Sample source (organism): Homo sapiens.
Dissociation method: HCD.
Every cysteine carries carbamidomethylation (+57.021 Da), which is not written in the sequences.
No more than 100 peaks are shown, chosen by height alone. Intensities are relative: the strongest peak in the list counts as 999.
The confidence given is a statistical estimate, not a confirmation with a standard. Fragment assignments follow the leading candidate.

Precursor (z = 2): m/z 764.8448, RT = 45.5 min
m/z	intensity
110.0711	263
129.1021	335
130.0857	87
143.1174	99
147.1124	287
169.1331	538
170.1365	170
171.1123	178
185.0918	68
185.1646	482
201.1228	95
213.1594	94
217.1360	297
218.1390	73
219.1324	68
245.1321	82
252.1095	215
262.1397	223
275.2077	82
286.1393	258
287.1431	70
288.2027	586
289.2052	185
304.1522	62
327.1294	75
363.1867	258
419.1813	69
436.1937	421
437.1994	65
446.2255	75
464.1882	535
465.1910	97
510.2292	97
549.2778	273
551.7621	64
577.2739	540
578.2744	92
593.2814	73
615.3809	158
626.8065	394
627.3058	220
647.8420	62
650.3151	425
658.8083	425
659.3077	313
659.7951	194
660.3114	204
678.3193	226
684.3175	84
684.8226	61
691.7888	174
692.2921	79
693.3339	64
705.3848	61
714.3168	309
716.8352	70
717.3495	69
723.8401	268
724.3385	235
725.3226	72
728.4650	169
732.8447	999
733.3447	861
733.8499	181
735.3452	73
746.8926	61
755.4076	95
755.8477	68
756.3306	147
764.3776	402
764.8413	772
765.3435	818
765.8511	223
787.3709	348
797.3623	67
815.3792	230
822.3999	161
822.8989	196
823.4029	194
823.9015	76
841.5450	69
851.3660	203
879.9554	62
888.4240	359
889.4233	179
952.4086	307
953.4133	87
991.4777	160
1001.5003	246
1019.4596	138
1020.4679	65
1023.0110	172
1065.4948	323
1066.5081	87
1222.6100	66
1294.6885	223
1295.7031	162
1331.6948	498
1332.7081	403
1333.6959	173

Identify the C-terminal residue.
Lysine (K)

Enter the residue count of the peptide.
Residue count: 14.

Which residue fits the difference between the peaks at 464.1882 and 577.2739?
The distance between the peaks is 113.0857, which fits the residue mass of leucine or isoleucine (L/I), 113.0841.

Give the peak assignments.
147.1124,y1
262.1397,y2
363.1867,y3
510.2292,y4
714.3168,y6
851.3660,y7
952.4086,y8
1065.4948,y9
658.8083,y12²⁺
327.1294,b4
464.1882,b5
577.2739,b6
678.3193,b7
815.3792,b8
1019.4596,b10
691.7888,b13²⁺
129.1021,y1-H2O
130.0857,y1-NH3
446.2255,y4-CH4SO
650.3151,y6-CH4SO
787.3709,y7-CH4SO
888.4240,y8-CH4SO
1001.5003,y9-CH4SO
593.2814,y10-NH3²⁺
626.8065,y12-CH4SO²⁺
797.3623,b8-H2O
185.0918,a2
436.1937,a5
549.2778,a6
991.4777,a10
732.8447,parent-CH4SO²⁺
755.8477,parent-H2O²⁺
756.3306,parent-NH3²⁺
764.8413,parent²⁺
252.1095,internal GGH
110.0711,immonium H
437.1994,a5 M+1
465.1910,b5 M+1
578.2744,b6 M+1
627.3058,y12-CH4SO²⁺ M+1
659.3077,y12²⁺ M+1
692.2921,b13²⁺ M+1
733.3447,parent-CH4SO²⁺ M+1
733.8499,parent-CH4SO²⁺ M+2
765.3435,parent²⁺ M+1
765.8511,parent²⁺ M+2
889.4233,y8-CH4SO M+1
953.4133,y8 M+1
1020.4679,b10 M+1

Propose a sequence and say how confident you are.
{"PDGGHLTHGFM[Oxidation]TDK": "secure"}

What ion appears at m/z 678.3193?
It is b7 at m/z 678.3193: the first 7 residues (PDGGHLT), charge 1+.

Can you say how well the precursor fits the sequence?
Theory gives m/z 764.8461; the error is then -1.7 ppm.